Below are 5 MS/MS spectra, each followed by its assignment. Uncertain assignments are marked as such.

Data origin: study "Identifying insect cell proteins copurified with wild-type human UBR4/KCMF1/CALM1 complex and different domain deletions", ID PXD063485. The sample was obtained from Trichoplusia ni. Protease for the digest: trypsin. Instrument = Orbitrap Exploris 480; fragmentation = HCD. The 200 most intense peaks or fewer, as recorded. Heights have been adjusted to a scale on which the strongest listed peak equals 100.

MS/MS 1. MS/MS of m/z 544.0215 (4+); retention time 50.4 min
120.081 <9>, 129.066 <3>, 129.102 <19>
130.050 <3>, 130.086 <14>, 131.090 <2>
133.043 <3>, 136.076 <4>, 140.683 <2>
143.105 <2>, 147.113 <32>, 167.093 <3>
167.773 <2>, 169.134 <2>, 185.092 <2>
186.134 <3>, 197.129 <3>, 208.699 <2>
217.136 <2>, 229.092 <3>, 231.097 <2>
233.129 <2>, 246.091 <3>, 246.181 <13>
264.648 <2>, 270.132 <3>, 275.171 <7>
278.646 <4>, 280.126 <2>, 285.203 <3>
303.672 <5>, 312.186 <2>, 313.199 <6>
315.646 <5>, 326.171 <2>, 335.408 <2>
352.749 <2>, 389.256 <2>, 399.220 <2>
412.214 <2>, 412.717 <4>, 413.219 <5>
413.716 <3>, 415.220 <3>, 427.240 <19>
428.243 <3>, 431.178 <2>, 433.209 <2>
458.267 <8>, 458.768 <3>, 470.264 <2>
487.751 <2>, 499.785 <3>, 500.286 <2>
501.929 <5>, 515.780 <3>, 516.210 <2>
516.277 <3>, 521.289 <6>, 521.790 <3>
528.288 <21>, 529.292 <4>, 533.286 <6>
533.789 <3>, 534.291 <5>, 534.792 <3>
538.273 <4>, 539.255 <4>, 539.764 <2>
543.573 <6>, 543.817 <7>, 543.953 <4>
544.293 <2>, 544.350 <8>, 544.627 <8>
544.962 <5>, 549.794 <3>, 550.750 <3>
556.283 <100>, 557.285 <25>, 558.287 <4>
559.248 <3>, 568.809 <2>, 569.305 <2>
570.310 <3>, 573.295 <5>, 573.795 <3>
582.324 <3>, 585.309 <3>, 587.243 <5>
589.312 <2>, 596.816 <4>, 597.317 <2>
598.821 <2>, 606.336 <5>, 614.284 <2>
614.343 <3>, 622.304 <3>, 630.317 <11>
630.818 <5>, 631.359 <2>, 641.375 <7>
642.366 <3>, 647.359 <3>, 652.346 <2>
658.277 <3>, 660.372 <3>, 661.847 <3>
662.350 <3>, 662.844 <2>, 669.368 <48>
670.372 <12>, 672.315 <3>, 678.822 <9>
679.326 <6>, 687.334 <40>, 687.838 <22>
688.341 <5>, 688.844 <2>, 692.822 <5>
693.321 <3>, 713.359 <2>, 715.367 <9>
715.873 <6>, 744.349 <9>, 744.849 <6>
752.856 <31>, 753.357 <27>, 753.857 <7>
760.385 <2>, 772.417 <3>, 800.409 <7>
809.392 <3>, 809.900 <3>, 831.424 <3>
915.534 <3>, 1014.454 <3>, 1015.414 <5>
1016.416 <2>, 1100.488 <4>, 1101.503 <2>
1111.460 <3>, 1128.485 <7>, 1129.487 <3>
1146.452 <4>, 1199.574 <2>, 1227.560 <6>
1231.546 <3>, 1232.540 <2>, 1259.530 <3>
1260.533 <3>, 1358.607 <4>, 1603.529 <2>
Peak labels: 147.113: y1+; 246.181: y2+; 915.534: y8+; 458.267: y8++; 515.780: y9++; 573.295: y10++; 630.317: y11++; 687.334: y12++; 752.856: y13++; 809.392: y14++; 313.199: b2+; 427.240: b3+; 556.283: b4+; 278.646: b4++; 669.368: b5+; 800.409: b6+; 129.102: y1-H2O+; 130.086: y1-NH3+; 678.822: y12-NH3++; 744.349: y13-NH3++; 538.273: b4-H2O+; 539.255: b4-NH3+; 270.132: b4-NH3++; 652.346: b5-NH3+; 186.134: a1+; 285.203: a2+; 528.288: a4+; 641.375: a5+; 772.417: a6+; 539.764: p-NH3++++; 185.092: internal SP; 229.092: internal NN; 246.091: internal MN; 131.090: y1-NH3+ isotope; 428.243: b3+ isotope; 458.768: y8++ isotope; 516.277: y9++ isotope; 529.292: a4+ isotope; 557.285: b4+ isotope; 558.287: b4+ 2nd isotope; 573.795: y10++ isotope; 630.818: y11++ isotope; 670.372: b5+ isotope; 679.326: y12-NH3++ isotope; 687.838: y12++ isotope; 688.341: y12++ 2nd isotope; 688.844: y12++ 3rd isotope; 744.849: y13-NH3++ isotope; 753.357: y13++ isotope; 753.857: y13++ 2nd isotope; 809.900: y14++ isotope
First choice: [+57.0215]-RVNELMNNDDERSPSIVK
Assignment confidence: medium

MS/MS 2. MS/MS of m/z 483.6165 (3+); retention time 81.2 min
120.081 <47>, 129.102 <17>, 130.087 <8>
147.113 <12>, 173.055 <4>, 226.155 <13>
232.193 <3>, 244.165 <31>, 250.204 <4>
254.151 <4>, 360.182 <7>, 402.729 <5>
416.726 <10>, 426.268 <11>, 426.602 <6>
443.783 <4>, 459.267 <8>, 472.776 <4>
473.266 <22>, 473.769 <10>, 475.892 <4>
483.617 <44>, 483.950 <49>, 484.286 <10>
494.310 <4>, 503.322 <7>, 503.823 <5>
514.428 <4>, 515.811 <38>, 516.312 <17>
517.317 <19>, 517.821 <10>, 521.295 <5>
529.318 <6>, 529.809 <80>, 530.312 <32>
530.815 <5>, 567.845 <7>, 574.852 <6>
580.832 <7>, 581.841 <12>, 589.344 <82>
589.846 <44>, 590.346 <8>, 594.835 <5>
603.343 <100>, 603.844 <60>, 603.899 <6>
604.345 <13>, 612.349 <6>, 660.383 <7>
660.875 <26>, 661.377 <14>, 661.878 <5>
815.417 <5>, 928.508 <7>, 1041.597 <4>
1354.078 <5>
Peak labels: 147.113: y1+; 244.165: y2+; 426.268: y10+++; 173.055: b1+; 360.182: b5++; 416.726: b6++; 473.266: b7++; 529.809: b8++; 603.343: b9++; 129.102: y1-H2O+; 130.087: y1-NH3+; 226.155: y2-H2O+; 815.417: b6-NH3+; 928.508: b7-NH3+; 521.295: b8-NH3++; 594.835: b9-NH3++; 483.617: p+++; 120.081: imm(F); 426.602: y10+++ isotope; 473.769: b7++ isotope; 483.950: p+++ isotope; 484.286: p+++ 2nd isotope; 530.312: b8++ isotope; 530.815: b8++ 2nd isotope; 603.844: b9++ isotope; 604.345: b9++ 2nd isotope
First choice: [+43.0058]-EYRARLILFPK
Assignment confidence: medium

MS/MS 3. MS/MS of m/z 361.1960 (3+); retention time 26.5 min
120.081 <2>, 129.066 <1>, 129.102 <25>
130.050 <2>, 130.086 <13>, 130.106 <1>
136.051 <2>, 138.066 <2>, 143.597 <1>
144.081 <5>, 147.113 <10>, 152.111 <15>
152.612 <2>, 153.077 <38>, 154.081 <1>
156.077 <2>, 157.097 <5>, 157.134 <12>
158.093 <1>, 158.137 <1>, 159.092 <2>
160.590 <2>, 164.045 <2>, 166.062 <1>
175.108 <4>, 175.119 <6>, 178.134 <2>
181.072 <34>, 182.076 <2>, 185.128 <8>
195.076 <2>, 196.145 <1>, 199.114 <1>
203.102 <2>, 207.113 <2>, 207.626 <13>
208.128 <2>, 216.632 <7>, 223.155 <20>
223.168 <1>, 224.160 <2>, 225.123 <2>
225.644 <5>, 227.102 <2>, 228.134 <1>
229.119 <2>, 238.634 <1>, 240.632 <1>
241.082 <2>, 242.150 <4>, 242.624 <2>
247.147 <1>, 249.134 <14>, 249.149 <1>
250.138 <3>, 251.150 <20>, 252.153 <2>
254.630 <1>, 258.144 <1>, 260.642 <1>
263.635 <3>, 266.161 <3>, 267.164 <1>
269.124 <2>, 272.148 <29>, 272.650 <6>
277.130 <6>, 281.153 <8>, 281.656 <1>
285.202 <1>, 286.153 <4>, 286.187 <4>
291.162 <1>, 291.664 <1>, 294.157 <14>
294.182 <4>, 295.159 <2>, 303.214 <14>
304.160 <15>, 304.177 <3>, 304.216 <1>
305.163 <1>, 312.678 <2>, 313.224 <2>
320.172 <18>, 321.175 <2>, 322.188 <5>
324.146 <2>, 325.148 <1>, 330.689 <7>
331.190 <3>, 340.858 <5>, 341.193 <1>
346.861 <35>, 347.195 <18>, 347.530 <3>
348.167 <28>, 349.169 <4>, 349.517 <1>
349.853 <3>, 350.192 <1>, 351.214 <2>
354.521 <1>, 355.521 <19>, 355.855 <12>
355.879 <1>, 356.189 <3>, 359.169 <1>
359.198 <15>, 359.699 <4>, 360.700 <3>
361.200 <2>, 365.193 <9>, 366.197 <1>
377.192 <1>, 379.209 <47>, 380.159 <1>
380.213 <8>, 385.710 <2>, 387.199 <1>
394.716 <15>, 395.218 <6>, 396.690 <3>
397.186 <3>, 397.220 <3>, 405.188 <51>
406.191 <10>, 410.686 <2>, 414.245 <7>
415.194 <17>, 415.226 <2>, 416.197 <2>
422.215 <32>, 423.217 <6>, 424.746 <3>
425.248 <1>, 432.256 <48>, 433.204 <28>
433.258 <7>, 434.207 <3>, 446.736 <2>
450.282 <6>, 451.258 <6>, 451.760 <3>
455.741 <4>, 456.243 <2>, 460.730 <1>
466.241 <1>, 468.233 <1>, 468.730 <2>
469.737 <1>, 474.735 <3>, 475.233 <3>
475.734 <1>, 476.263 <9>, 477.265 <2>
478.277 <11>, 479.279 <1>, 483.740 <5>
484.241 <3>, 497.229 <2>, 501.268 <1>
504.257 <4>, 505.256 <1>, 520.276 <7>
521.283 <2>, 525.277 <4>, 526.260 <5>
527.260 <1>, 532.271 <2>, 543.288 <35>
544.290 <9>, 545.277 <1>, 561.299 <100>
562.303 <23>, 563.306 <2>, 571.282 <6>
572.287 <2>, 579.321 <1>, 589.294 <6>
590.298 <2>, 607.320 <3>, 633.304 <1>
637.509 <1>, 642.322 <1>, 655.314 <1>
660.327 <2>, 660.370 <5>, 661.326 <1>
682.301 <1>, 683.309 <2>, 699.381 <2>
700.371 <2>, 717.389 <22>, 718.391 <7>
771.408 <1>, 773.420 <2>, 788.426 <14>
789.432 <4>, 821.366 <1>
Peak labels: 147.113: y1+; 303.214: y2+; 152.111: y2++; 432.256: y3+; 216.632: y3++; 561.299: y4+; 281.153: y4++; 660.370: y5+; 330.689: y5++; 717.389: y6+; 359.198: y6++; 788.426: y7+; 394.716: y7++; 451.258: y8++; 181.072: b1+; 294.157: b2+; 365.193: b3+; 422.215: b4+; 468.233: b8++; 129.102: y1-H2O+; 130.086: y1-NH3+; 285.202: y2-H2O+; 286.187: y2-NH3+; 143.597: y2-NH3++; 414.245: y3-H2O+; 415.226: y3-NH3+; 207.626: y3-H2O++; 543.288: y4-H2O+; 272.148: y4-H2O++; 699.381: y6-H2O+; 350.192: y6-H2O++; 385.710: y7-H2O++; 153.077: a1+; 266.161: a2+; 355.521: p-NH3+++; 129.066: internal AG; 157.097: internal GV; 157.134: internal LA-CO; 185.128: internal LA; 228.134: internal AGV; 229.119: internal VE; 242.150: internal LAG; 286.153: internal ER; 397.186: internal EER-H2O; 415.194: internal EER; 130.106: y1-H2O+ isotope; 152.612: y2++ isotope; 154.081: a1+ isotope; 158.137: internal LA-CO isotope; 182.076: b1+ isotope; 208.128: y3-H2O++ isotope; 267.164: a2+ isotope; 272.650: y4-H2O++ isotope; 281.656: y4++ isotope; 295.159: b2+ isotope; 304.216: y2+ isotope; 331.190: y5++ isotope; 355.855: p-NH3+++ isotope; 356.189: p-NH3+++ 2nd isotope; 359.699: y6++ isotope; 366.197: b3+ isotope; 395.218: y7++ isotope; 416.197: internal EER isotope; 423.217: b4+ isotope; 433.258: y3+ isotope; 451.760: y8++ isotope; 544.290: y4-H2O+ isotope; 562.303: y4+ isotope; 563.306: y4+ 2nd isotope; 718.391: y6+ isotope; 789.432: y7+ isotope
First choice: [+43.0058]-HLAGVEERK
Assignment confidence: fairly high

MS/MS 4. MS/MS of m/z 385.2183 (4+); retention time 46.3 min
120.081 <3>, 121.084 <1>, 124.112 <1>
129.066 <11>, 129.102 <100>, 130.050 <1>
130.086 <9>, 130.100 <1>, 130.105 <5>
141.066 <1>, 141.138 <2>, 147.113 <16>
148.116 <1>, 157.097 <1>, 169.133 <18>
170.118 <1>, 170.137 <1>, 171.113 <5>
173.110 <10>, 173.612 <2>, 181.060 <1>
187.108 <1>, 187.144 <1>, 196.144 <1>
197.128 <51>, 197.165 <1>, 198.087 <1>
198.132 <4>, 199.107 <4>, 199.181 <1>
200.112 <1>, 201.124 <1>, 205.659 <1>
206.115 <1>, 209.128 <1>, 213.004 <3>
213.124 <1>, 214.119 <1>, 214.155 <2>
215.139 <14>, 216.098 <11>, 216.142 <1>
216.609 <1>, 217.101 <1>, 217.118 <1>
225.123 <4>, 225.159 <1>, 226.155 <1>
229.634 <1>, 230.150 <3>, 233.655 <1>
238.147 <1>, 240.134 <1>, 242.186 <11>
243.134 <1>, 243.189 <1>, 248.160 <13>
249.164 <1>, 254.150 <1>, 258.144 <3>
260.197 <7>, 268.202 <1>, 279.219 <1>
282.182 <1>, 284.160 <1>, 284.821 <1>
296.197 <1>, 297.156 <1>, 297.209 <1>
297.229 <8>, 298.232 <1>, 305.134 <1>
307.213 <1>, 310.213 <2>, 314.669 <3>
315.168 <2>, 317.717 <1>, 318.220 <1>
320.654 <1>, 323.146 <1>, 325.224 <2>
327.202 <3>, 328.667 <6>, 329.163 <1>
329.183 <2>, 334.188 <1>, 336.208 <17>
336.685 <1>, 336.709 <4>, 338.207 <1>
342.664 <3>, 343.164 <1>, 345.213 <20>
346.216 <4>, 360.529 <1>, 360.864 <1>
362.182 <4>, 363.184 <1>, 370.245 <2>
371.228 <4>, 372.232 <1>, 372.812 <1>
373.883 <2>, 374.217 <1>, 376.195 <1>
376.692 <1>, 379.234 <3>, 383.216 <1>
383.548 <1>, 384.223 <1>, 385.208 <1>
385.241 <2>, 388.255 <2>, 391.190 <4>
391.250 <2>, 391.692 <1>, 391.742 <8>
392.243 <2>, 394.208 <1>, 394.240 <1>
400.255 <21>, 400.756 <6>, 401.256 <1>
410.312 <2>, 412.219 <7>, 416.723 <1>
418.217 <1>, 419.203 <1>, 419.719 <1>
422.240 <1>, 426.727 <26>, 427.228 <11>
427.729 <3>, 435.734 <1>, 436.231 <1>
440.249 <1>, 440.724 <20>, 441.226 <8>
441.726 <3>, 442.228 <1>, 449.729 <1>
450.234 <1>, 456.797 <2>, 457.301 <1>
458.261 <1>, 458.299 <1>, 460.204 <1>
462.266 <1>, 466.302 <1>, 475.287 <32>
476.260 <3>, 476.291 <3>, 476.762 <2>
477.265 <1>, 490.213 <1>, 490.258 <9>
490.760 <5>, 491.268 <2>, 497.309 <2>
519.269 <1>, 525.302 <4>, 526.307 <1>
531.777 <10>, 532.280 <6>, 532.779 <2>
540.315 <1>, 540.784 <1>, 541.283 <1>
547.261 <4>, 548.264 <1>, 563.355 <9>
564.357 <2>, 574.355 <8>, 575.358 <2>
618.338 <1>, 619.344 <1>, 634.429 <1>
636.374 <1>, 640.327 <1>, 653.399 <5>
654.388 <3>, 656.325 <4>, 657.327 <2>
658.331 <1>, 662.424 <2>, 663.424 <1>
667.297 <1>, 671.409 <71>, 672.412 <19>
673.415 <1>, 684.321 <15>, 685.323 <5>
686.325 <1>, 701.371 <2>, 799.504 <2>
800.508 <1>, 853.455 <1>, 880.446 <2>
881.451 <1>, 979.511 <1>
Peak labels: nothing assigned
First choice: none found

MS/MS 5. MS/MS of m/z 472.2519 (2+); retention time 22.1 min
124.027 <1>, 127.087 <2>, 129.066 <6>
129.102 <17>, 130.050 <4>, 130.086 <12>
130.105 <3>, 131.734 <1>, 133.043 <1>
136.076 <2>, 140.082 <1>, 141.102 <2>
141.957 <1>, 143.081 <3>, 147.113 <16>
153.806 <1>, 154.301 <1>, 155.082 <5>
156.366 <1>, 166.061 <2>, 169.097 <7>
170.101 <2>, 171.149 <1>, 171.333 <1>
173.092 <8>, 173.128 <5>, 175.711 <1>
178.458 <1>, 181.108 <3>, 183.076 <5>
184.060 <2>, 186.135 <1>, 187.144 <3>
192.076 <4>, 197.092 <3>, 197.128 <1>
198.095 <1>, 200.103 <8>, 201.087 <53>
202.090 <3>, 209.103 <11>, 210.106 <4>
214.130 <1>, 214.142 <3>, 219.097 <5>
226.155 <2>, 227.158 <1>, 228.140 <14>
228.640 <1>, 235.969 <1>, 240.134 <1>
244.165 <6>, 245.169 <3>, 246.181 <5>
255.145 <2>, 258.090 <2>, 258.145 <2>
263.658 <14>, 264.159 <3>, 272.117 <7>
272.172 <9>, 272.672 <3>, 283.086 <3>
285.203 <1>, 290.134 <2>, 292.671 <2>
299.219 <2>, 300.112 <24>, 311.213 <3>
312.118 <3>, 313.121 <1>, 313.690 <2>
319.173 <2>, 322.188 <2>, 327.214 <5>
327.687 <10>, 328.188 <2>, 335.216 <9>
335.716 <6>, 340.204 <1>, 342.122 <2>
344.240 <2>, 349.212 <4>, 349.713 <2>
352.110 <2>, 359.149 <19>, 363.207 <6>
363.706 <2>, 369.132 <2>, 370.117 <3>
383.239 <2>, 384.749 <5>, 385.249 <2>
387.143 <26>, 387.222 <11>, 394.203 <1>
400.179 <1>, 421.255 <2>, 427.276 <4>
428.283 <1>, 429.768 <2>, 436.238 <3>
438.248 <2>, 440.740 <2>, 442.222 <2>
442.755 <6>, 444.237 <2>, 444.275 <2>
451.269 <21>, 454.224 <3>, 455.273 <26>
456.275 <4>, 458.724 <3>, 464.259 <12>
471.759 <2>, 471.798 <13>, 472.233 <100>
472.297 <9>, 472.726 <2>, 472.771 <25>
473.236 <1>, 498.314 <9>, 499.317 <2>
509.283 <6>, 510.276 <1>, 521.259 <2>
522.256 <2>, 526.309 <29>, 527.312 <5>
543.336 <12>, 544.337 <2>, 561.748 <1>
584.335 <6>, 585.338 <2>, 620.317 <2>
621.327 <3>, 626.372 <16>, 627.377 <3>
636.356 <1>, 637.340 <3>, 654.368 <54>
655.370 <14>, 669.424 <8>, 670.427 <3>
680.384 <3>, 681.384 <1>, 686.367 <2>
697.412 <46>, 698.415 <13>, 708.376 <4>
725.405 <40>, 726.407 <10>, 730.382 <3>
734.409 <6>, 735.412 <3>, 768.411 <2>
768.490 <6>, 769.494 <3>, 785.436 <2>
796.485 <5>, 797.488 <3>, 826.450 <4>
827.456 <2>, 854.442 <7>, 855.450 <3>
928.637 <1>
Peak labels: 219.097: y2+; 290.134: y3+; 214.130: b1+; 327.214: b2+; 455.273: b3+; 526.309: b4+; 263.658: b4++; 654.368: b5+; 327.687: b5++; 725.405: b6+; 363.207: b6++; 854.442: b7+; 201.087: y2-H2O+; 400.179: y4-H2O+; 438.248: b3-NH3+; 509.283: b4-NH3+; 255.145: b4-NH3++; 636.356: b5-H2O+; 637.340: b5-NH3+; 319.173: b5-NH3++; 708.376: b6-NH3+; 186.135: a1+; 299.219: a2+; 427.276: a3+; 498.314: a4+; 626.372: a5+; 697.412: a6+; 826.450: a7+; 202.090: y2-H2O+ isotope; 264.159: b4++ isotope; 328.188: b5++ isotope; 363.706: b6++ isotope; 428.283: a3+ isotope; 456.275: b3+ isotope; 499.317: a4+ isotope; 527.312: b4+ isotope; 627.377: a5+ isotope; 655.370: b5+ isotope; 698.415: a6+ isotope; 726.407: b6+ isotope; 827.456: a7+ isotope; 855.450: b7+ isotope
First choice: [+57.0215]-RLQAQAEA
Assignment confidence: medium